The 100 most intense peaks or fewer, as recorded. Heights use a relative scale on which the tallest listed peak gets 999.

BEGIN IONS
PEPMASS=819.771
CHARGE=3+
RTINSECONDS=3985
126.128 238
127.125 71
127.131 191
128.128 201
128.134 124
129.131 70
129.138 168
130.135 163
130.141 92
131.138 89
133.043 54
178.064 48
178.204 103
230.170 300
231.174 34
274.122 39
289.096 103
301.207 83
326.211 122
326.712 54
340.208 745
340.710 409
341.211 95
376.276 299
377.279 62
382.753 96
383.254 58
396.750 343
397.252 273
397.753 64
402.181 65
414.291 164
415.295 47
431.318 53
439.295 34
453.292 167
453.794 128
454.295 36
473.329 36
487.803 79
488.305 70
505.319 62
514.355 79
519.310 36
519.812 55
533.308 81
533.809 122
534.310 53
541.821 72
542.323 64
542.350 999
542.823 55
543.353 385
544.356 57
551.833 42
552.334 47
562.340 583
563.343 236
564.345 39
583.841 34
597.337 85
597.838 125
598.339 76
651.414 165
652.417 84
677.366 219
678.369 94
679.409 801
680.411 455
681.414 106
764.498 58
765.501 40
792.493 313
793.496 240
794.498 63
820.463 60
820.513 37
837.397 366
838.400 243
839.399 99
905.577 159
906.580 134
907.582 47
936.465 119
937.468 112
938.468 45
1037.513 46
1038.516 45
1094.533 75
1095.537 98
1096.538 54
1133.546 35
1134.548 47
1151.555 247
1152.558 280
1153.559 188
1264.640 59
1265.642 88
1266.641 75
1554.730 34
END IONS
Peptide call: (tmt)-ALQHIIC(cam)QLGGTVC(cam)DGEK(tmt)
Posterior probability: 0.99
Competing matches: n/a
Chemical formula: C99[13C]8H179N27[15N]2O32S2
Explained intensity: 90%
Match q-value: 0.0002
Protein: Peroxisomal sarcosine oxidase (Pipox, Q9D826)
Location: 157-174
Protein's organism: Mus musculus
Observed mass: 2456.291 Da
Order taken from the database: none
Peaks accounted for: tag reporter 126.128, tag reporter 127.125, tag reporter 127.131, tag reporter 128.128, tag reporter 128.134, tag reporter 129.131, tag reporter 129.138, tag reporter 130.135, tag reporter 130.141, tag reporter 131.138, imm. C(cam) 133.043, cleaved tag 230.170, cleaved tag iso1 231.174, internal IC(cam) 274.122, internal C(cam)Q 289.096, b1 301.207, b4²⁺ 340.208, b4²⁺ iso1 340.710, b4²⁺ iso2 341.211, y1 376.276, y1 iso1 377.279, b5²⁺ 396.750, b5²⁺ iso1 397.252, b5²⁺ iso2 397.753, internal IC(cam)Q 402.181, b2 414.291, b2 iso1 415.295, b6²⁺ 453.292, b6²⁺ iso1 453.794, b6²⁺ iso2 454.295, y2 505.319, a3 514.355, b7²⁺ 533.308, b3 542.350, b3 iso1 543.353, b3 iso2 544.356, y3 562.340, y3 iso1 563.343, y3 iso2 564.345, b8²⁺ 597.337, b8²⁺ iso1 597.838, b8²⁺ iso2 598.339, a4 651.414, a4 iso1 652.417, y4 677.366, y4 iso1 678.369, b4 679.409, b4 iso1 680.411, b4 iso2 681.414, a5 764.498, a5 iso1 765.501, b5 792.493, b5 iso1 793.496, b5 iso2 794.498, y5 837.397, y5 iso1 838.400, y5 iso2 839.399, b6 905.577, b6 iso1 906.580, b6 iso2 907.582, y6 936.465, y6 iso1 937.468, y6 iso2 938.468, y7 1037.513, y7 iso1 1038.516, y8 1094.533, y8 iso1 1095.537, y8 iso2 1096.538, y9-H2O 1133.546, y9-H2O iso1 1134.548, y9 1151.555, y9 iso1 1152.558, y9 iso2 1153.559, y10 1264.640, y10 iso1 1265.642, y10 iso2 1266.641

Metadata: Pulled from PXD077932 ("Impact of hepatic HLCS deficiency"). The sample was prepared from Mus musculus. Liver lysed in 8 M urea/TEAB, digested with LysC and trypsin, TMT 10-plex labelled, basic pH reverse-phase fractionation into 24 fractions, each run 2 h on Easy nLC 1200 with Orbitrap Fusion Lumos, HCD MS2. Sample details: run type: fraction series; material: liver; genotype: Hlcs floxed; time: 24 h fasted; tmt mix: eGFP-injected control and iCre-injected Hlcs liver knockout; fraction: 12. Proteolytic enzyme: trypsin. Instrument: Orbitrap Fusion Lumos (fragmentation by HCD).